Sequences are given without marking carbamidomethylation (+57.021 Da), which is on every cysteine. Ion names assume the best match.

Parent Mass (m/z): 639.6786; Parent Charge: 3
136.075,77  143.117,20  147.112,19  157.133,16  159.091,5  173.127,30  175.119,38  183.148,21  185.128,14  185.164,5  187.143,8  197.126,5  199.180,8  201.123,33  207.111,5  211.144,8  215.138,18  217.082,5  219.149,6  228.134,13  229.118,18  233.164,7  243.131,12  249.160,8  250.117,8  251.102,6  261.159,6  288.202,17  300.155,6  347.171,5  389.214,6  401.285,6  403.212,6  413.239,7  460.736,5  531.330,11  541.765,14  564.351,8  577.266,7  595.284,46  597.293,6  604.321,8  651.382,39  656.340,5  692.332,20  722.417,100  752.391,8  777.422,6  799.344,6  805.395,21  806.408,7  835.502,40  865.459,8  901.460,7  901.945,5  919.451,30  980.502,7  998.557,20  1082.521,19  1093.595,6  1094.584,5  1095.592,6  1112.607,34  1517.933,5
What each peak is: immonium Y = 136.075, int LA-28 = 157.133, y1 = 175.119, int PI-28 = 183.148, int LA = 185.128, int PI = 211.144, int IN = 228.134, int SY = 251.102, y2 = 288.202, y3 = 401.285, b7^2 = 403.212, b9^2 = 541.765, y4 = 564.351, b5-18 = 577.266, b5 = 595.284, y5 = 651.382, b6 = 692.332, y6 = 722.417, b14-18^2 = 806.408, y7 = 835.502, b8 = 919.451, y8 = 998.557, b9 = 1082.521, y9-18 = 1094.584, y9-18 iso1 = 1095.592, y9 = 1112.607
ID: ERPPDPINYLASYLLR (prob. 0.99)
Modifications: none | Source protein: Dpy-30-like protein (100119251, A0A7M7QZ70) | Residues: 80-95 | Organism: Nasonia vitripennis | Measured neutral mass: 1916.014 Da | Stretches of unproven order: E1-D5

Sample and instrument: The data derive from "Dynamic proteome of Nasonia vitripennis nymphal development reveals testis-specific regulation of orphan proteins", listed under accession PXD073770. The sample is from Nasonia vitripennis. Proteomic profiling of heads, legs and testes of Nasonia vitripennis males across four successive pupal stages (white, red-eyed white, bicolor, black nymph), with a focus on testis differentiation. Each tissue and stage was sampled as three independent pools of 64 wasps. Protease: trypsin. MS used: Q Exactive HF.